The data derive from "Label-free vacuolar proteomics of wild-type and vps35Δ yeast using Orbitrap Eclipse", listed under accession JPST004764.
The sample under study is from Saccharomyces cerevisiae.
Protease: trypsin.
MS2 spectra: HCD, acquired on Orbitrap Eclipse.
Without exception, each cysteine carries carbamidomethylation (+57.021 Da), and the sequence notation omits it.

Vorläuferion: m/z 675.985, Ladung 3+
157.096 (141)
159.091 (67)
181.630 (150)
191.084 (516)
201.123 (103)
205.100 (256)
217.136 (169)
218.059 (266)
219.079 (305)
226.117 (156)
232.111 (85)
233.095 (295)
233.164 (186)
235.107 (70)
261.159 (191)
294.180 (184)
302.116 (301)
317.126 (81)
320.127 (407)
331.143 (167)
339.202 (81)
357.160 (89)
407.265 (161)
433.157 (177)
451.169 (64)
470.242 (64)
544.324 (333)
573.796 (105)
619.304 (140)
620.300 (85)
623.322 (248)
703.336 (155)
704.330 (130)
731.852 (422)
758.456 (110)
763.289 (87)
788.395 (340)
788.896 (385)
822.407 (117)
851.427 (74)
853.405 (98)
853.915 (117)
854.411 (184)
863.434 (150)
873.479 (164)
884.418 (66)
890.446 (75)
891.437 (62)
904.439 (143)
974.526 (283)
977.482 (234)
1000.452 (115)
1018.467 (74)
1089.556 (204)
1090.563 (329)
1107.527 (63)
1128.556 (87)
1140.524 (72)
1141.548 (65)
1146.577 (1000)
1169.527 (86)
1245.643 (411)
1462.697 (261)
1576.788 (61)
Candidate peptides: {"SMTMIGCVGDTDTIHLFK": "99%"}
PTMs: only the fixed ones; Elemental formula: C86H140N22O28S3; Theoretical neutral mass: 2024.9370 Da; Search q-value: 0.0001; From protein: Autophagy-related protein 21 (ATG21, Q02887); Position in protein: 359-376; Residues the ladder does not order: S1-M2, T13-I14, F17-K18
Annotated peaks:
1146.58	y(10)
191.08	a(2)
731.85	y(13)++
1245.64	y(11)
320.13	b(3)
788.90	y(14)++ isotope
788.40	y(14)++
544.32	y(4)
219.08	b(2)
302.12	b(3)-H2O
233.10	internal MT
974.53	y(8)
218.06	internal GC
1462.70	y(13)
205.10	internal MT-CO
623.32	y(11)++
1089.56	y(9)
261.16	internal LF
233.16	internal LF-CO
294.18	y(2)
854.41	y(15)++ isotope
433.16	b(4)-H2O
331.14	internal IGC
873.48	y(7)
407.27	y(3)
703.34	y(12)++
904.44	y(16)++
157.10	internal VG
853.92	y(15)++
758.46	y(6)
573.80	y(10)++
763.29	b(7)-H2O
1128.56	y(10)-H2O
317.13	internal GCV
451.17	b(4)